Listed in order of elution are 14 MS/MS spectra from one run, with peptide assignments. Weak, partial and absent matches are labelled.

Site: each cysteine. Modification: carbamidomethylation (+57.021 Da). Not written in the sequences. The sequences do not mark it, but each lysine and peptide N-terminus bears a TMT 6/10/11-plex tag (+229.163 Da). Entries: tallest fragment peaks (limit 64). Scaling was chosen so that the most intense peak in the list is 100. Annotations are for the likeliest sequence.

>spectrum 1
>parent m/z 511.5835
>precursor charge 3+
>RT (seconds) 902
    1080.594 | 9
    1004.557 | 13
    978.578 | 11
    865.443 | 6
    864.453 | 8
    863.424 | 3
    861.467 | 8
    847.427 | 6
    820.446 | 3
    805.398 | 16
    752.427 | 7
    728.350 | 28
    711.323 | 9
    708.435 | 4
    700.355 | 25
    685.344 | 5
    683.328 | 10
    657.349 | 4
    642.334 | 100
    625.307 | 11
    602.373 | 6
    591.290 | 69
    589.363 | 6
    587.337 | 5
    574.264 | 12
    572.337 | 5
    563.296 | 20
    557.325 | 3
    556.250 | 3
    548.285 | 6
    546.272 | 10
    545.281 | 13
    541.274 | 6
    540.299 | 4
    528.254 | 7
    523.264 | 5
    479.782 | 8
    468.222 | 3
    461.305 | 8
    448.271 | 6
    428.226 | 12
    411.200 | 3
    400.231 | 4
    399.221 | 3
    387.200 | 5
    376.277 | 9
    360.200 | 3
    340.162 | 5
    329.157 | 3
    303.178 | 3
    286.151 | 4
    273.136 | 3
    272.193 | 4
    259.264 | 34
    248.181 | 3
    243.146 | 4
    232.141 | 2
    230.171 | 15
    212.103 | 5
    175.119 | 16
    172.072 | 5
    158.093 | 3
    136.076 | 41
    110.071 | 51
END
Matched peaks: no ion series assigned
Suggested sequence: unassigned

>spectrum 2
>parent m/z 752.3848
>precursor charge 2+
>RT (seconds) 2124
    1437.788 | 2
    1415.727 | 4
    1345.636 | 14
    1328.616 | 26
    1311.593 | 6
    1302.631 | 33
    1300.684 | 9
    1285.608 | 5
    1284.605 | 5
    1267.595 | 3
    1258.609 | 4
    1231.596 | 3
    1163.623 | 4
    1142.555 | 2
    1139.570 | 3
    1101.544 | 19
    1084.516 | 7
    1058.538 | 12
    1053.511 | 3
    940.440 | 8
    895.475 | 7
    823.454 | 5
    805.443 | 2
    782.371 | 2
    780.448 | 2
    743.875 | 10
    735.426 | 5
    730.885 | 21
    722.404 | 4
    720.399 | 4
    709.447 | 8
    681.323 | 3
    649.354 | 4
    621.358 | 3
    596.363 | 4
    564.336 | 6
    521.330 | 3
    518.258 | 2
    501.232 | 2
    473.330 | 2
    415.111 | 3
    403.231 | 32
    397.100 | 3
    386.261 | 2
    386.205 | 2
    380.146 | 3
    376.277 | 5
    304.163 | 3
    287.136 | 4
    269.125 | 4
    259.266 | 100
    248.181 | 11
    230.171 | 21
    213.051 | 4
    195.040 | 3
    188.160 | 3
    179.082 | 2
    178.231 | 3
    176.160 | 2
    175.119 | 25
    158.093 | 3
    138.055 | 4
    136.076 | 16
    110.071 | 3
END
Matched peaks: no ion series assigned
Suggested sequence: unknown

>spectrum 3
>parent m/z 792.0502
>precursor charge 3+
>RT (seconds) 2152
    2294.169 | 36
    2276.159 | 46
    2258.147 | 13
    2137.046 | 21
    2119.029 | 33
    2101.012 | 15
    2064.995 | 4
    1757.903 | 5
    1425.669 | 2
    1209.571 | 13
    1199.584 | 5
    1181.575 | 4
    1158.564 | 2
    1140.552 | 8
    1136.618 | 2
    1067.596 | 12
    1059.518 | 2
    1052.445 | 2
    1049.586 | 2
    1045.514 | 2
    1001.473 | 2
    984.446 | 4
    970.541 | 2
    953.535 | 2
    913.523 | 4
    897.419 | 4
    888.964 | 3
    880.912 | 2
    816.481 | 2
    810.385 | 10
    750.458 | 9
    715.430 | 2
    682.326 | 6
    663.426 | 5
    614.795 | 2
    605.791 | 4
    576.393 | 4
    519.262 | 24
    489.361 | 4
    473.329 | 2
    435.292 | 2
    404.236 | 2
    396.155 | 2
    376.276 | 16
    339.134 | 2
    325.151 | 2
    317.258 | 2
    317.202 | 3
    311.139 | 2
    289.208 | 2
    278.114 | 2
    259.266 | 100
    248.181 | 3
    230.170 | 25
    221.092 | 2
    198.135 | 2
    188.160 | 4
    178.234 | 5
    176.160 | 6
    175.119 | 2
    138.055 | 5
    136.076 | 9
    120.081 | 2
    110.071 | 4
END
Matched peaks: 230.170 [cleaved tag]; 519.262 [b3]; 376.276 [y1]; 1209.571 [b9-H3PO4]; 1067.596 [y8]; 810.385 [b5]; 750.458 [y5]; 136.076 [Imm-Y]; 1140.552 [b8]; 682.326 [b4]; 663.426 [y4]; 1757.903 [y14-H3PO4]; 576.393 [y3]; 984.446 [b7]; 489.361 [y2]; 897.419 [b6]; 913.523 [y6]; 317.202 [b1]; 1136.618 [y9-H3PO4]; 289.208 [a1]; 970.541 [y7]; 1049.586 [y8-H2O]; 404.236 [b2]
Suggested sequence: SSDYQSSRS[+79.9663]PGYSSSIK
Reliability: 99%
Backbone bonds with an ion: 16 of 16
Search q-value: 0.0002
Order not shown by the fragments: none

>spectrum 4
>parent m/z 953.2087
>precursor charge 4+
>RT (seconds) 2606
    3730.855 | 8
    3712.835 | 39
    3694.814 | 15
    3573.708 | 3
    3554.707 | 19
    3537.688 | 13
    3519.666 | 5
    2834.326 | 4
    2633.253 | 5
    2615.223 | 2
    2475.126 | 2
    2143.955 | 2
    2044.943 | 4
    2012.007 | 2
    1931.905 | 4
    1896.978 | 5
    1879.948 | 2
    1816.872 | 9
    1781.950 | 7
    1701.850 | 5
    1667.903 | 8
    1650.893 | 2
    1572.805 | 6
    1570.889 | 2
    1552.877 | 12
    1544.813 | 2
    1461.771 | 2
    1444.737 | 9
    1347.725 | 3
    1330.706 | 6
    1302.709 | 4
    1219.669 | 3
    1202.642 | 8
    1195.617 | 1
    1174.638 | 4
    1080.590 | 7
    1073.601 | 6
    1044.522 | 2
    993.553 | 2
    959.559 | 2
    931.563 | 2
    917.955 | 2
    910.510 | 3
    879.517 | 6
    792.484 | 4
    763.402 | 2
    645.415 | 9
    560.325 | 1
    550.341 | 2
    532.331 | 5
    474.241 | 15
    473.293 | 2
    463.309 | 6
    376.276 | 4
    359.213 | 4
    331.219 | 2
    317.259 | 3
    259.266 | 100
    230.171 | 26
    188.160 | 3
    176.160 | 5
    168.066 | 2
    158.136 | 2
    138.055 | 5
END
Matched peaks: 230.171 [cleaved tag]; 474.241 [b2]; 1552.877 [y10-H3PO4]; 1816.872 [b11]; 1444.737 [b8]; 645.415 [y4-H3PO4]; 1667.903 [y11-H3PO4]; 1202.642 [b6]; 1781.950 [y12-H3PO4]; 1080.590 [y8-H3PO4]; 1073.601 [b5]; 463.309 [y2]; 1330.706 [b7]; 879.517 [y6-H3PO4]; 1572.805 [b9]; 1701.850 [b10]; 532.331 [y3-H3PO4]; 376.276 [y1]; 792.484 [y5-H3PO4]; 1302.709 [a7]; 359.213 [b1]; 1544.813 [a9]; 331.219 [a1]; 993.553 [y7-H3PO4]; 931.563 [a4]; 959.559 [b4]; 560.325 [int(KDS)]; 1195.617 [y9-H3PO4]
Suggested sequence: EDQKNEQNQEDNNDKDSNSFIS[+79.9663]SK
Reliability: 90%
Other candidates: EDQKNEQNQEDNNDKDSNS[+79.9663]FISSK [5%]
The doubt is over which residue is modified.
Backbone bonds with an ion: 12 of 23
Order not shown by the fragments: Q3-K4, N12-S22

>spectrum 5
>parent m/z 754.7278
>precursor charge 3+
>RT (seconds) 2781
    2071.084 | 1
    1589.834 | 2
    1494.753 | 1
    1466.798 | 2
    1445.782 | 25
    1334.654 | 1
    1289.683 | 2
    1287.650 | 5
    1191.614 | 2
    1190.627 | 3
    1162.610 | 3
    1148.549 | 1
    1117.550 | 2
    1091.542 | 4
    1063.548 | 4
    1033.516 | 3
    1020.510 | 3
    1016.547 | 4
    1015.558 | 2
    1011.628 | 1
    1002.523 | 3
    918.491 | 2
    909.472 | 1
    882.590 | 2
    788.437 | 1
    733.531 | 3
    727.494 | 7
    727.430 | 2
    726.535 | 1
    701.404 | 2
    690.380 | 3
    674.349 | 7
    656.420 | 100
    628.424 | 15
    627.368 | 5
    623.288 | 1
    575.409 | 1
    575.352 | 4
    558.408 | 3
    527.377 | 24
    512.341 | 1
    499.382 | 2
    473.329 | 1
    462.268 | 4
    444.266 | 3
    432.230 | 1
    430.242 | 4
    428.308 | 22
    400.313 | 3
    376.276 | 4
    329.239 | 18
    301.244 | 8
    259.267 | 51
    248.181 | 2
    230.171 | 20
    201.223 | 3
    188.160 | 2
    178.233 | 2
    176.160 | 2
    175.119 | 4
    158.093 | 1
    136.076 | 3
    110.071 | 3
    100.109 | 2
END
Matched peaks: 230.171 [cleaved tag]; 674.349 [y6]; 1063.548 [a8]; 175.119 [y1]; 1091.542 [b8]; 462.268 [y4]; 136.076 [Imm-Y]; 1020.510 [b7]; 1289.683 [b10]; 158.093 [y1-NH3]
Suggested sequence: NDRYGANAVVIADPDTVSR
Reliability: 90%
Backbone bonds with an ion: 6 of 18
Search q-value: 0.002
Order not shown by the fragments: N1-N7, I11-D13, P14-D15, T16-S18

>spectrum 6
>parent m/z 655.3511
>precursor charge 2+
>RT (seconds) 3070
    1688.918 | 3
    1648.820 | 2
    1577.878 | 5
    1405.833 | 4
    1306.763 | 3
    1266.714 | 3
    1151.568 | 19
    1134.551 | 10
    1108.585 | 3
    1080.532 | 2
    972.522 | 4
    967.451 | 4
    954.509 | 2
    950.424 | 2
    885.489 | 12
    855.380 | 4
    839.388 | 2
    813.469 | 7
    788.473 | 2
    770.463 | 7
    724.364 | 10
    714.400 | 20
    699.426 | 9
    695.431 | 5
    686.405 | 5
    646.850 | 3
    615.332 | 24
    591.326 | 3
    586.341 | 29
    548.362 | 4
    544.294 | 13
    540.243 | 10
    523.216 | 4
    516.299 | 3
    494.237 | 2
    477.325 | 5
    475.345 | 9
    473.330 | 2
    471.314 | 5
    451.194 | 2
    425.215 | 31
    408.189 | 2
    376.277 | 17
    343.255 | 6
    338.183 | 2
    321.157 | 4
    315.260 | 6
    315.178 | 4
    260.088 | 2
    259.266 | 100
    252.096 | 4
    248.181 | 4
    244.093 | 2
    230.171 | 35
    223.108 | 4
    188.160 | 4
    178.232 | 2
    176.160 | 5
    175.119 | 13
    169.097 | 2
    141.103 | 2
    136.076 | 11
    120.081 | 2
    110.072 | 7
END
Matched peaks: 230.171 [cleaved tag]; 425.215 [y3]; 175.119 [y1]; 885.489 [b6]; 136.076 [Imm-Y]; 343.255 [b1]; 315.260 [a1]; 972.522 [b7]; 321.157 [y2-NH3]; 967.451 [y8]; 338.183 [y2]; 954.509 [b7-H2O]; 950.424 [y8-NH3]; 408.189 [y3-NH3]
Suggested sequence: IADINESYR
Reliability: 55%
Likely co-fragmented peptide: AGGEAVVVQGDVTKEEDVK/4 at m/z 655.12, with 376.277 [y1]; 475.345 [y2]; 544.294 [b4]; 615.332 [b5]; 714.400 [b6]; 813.469 [b7]; 1306.763 [y7]; 1405.833 [y8]; 1577.878 [y10]

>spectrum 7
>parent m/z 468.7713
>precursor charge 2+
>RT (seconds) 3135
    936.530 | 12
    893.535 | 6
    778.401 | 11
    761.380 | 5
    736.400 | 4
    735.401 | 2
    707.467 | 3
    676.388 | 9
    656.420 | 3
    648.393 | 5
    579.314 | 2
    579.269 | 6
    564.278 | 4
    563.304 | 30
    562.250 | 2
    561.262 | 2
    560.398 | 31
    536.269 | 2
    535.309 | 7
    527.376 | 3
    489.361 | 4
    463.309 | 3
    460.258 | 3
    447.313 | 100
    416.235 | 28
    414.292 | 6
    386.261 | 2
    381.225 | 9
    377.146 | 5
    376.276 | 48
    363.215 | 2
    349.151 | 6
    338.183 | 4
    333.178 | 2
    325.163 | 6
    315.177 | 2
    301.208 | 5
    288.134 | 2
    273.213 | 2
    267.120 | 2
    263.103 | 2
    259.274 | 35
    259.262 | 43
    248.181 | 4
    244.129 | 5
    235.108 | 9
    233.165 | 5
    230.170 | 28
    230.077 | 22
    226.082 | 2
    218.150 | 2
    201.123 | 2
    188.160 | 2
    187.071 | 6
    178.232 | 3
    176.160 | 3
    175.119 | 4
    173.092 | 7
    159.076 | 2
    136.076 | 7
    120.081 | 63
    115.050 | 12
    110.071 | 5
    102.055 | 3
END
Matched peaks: no ion series assigned
Suggested sequence: no reliable match

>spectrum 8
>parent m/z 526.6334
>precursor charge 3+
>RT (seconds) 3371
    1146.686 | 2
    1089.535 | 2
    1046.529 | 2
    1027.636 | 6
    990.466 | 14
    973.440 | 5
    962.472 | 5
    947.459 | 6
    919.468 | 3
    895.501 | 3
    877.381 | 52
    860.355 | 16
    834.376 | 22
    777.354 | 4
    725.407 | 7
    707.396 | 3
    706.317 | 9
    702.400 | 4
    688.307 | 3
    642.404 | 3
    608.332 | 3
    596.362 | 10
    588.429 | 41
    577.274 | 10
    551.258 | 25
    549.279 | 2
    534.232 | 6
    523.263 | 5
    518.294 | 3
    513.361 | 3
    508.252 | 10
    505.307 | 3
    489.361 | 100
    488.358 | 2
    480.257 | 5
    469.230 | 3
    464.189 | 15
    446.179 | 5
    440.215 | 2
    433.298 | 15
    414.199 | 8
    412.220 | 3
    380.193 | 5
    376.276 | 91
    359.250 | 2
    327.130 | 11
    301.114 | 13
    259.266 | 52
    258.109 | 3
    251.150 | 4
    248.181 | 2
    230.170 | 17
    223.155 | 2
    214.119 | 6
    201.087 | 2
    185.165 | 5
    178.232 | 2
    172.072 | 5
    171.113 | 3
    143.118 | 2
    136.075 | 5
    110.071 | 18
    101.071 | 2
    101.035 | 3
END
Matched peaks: no ion series assigned
Suggested sequence: unknown

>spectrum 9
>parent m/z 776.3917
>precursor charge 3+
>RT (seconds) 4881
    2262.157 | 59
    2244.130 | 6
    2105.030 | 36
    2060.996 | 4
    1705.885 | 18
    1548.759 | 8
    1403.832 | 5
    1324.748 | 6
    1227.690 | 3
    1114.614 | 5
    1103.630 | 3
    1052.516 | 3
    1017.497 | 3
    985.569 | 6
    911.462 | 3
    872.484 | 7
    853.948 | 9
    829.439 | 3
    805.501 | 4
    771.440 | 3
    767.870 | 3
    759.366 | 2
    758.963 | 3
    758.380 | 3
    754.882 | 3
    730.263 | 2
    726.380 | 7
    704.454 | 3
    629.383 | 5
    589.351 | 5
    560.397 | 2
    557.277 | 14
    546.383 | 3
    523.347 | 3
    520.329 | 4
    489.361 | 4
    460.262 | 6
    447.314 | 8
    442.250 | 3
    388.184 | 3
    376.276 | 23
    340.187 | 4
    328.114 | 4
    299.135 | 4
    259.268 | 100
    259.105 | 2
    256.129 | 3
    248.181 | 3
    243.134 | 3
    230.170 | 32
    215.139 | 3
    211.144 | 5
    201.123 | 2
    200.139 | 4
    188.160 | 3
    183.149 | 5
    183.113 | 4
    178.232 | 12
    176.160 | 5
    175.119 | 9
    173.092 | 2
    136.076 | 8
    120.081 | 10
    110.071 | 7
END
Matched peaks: no ion series assigned
Suggested sequence: unidentified

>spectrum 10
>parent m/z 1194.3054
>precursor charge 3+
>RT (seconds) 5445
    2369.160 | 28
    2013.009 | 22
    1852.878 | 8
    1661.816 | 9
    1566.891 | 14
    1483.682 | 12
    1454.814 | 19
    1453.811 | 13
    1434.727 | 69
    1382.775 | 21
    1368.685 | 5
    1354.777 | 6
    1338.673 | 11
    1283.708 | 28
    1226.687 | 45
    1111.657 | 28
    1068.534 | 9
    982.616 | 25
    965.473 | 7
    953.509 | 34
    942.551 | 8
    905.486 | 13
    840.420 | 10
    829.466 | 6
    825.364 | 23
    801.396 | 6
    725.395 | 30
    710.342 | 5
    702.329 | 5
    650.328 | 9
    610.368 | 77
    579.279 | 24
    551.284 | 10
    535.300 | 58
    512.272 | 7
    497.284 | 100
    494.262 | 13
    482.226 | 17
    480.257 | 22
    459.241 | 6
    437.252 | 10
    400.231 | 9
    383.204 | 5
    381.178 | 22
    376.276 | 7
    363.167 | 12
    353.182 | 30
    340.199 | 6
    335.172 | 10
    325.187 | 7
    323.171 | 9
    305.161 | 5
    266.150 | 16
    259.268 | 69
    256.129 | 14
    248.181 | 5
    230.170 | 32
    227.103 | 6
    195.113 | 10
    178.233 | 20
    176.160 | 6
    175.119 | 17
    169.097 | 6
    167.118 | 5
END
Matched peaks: no ion series assigned
Suggested sequence: unassigned

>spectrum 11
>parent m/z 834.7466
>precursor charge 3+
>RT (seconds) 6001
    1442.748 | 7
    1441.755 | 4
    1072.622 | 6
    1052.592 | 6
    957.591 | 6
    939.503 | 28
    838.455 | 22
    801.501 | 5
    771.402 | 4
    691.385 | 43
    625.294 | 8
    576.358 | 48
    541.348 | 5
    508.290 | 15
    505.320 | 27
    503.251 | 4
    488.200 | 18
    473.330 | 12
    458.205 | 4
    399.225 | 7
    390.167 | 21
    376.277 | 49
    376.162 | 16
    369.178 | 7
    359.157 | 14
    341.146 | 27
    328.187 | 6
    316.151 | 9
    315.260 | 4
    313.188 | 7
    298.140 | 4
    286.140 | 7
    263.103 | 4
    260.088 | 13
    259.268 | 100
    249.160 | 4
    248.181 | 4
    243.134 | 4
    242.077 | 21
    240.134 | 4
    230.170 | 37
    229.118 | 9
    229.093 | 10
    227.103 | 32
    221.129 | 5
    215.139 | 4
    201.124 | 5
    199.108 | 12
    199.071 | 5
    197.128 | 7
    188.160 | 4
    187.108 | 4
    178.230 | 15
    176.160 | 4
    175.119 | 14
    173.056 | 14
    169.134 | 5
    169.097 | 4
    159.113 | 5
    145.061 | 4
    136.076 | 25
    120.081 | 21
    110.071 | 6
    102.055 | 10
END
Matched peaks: no ion series assigned
Suggested sequence: none found

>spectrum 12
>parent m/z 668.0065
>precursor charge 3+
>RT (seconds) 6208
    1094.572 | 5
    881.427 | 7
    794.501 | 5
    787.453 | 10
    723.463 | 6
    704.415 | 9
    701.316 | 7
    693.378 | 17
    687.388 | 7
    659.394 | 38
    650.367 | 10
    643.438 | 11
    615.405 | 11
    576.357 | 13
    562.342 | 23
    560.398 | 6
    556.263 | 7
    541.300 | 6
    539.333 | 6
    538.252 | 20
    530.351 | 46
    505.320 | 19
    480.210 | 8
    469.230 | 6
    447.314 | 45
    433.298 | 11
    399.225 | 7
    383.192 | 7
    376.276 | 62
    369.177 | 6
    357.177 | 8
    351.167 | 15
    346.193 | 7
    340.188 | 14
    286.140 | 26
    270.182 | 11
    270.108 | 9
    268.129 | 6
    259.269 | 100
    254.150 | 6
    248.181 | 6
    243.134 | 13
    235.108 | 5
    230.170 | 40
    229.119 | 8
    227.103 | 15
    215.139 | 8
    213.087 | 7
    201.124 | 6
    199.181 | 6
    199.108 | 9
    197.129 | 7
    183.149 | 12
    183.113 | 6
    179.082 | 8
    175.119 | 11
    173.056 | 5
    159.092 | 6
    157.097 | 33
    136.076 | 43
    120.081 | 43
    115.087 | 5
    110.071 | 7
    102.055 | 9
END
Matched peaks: no ion series assigned
Suggested sequence: no reliable match

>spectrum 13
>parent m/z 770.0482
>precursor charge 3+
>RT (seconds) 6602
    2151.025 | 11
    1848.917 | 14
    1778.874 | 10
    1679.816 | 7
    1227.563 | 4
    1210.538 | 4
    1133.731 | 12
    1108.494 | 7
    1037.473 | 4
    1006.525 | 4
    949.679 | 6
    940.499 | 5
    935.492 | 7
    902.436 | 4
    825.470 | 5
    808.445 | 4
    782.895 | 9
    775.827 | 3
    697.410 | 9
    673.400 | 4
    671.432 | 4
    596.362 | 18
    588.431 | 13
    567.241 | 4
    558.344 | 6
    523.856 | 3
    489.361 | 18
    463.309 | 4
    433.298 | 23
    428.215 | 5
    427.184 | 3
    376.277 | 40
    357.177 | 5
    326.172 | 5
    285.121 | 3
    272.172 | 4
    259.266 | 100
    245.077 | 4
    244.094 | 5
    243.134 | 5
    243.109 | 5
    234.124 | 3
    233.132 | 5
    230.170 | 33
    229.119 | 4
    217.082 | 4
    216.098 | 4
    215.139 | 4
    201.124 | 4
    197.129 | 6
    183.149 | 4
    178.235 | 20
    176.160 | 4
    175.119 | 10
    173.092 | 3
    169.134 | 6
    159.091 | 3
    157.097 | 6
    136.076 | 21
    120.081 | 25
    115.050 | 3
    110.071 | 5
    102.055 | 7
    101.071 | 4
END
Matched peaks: no ion series assigned
Suggested sequence: no confident match

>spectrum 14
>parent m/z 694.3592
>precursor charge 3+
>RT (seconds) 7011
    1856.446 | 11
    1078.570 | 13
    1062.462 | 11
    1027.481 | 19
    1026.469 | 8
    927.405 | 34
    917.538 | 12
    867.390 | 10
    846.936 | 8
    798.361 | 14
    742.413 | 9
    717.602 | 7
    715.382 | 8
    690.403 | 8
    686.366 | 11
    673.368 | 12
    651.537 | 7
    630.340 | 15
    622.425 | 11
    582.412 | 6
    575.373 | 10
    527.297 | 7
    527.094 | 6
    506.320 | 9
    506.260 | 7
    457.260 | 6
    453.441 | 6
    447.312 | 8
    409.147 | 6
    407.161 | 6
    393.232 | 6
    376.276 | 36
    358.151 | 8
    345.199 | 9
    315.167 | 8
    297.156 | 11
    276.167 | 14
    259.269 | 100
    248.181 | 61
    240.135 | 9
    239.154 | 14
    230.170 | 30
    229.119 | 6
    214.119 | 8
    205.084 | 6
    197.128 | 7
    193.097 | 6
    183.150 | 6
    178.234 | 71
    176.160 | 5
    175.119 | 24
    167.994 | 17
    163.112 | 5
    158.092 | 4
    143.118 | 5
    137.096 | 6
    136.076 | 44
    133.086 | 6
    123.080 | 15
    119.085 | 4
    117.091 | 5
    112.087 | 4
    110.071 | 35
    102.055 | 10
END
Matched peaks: no ion series assigned
Suggested sequence: unassigned

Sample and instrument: The sample was obtained from Bacillus subtilis PY79. Sample conditions: strain: PY79; material: mature spores; extract: high pH reversed-phase peptide fraction; fraction: 2. The peptides result from digestion with trypsin. Instrument | Orbitrap Fusion.